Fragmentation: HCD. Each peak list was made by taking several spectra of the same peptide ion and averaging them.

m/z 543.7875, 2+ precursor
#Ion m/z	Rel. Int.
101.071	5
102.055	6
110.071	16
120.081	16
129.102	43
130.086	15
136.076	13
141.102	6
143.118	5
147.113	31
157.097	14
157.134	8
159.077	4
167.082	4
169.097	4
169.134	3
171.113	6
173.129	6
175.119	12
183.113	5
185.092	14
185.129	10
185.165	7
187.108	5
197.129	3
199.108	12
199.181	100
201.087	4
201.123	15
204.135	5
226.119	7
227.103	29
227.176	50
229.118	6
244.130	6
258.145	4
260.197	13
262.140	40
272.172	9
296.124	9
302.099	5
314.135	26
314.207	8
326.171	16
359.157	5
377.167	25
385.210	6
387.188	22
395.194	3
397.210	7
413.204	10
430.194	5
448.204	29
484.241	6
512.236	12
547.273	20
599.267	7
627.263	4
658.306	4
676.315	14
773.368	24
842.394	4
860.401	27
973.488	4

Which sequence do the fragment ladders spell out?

The precursor ion at m/z 543.7875 carries charge 2+, so its neutral mass is 1085.560 Da.

From the C-terminus, the y series, with water plus one proton (19.018) as its origin:
y1 147.113: +128.095 = K
y2 262.140: +115.027 = D
y3 377.167: +115.027 = possibly D
y4 448.204: +71.037 = A
y5 547.273: +99.069 = V
y6 676.315: +129.042 = E
y7 773.368: +97.053 = P
y8 860.401: +87.033 = S
y9 973.488: +113.087 = L/I
Subtract the last y ion from the whole peptide (MH+): 113.08 = L/I

b-ion series, N-terminus onward, starting at 1.007 (a proton):
b2 227.176: +226.169 = possibly L/I + L/I
b3 314.207: +87.031 = S

So far the sequence reads LLSPEVA[115.027]DK, with masses in place of the unread parts. L is written for L/I.

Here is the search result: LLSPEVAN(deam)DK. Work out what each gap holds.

N(deam) accounts for the 115.027 gap (calc. 115.027).
The peptide's calculated mass is 1085.560 Da.

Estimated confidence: very high
Labelled peaks: Imm-E at 102.055 | y1-H2O at 129.102 | y1-NH3 at 130.086 | int VA-CO at 143.118 | y1 at 147.113 | int SP-CO at 157.097 | int SP-H2O at 167.082 | int VA at 171.113 | int LS-CO at 173.129 | int LS-H2O at 183.113 | int SP at 185.092 | int PE-CO at 199.108 | a2 at 199.181 | int LS at 201.123 | int PE at 227.103 | b2 at 227.176 | int EV at 229.118 | y2-H2O at 244.130 | y2 at 262.140 | int SPE-H2O at 296.124 | int AN(deam)D at 302.099 | int SPE at 314.135 | b3 at 314.207 | int PEV at 326.171 | y3-H2O at 359.157 | y3 at 377.167 | y7²⁺ at 387.188 | int PEVA at 397.210 | int SPEV at 413.204 | y4-H2O at 430.194 | y4 at 448.204 | int PEVAN(deam) at 512.236 | y5 at 547.273 | int PEVAN(deam)D at 627.263 | y6-H2O at 658.306 | y6 at 676.315 | y7 at 773.368 | y8-H2O at 842.394 | y8 at 860.401 | y9 at 973.488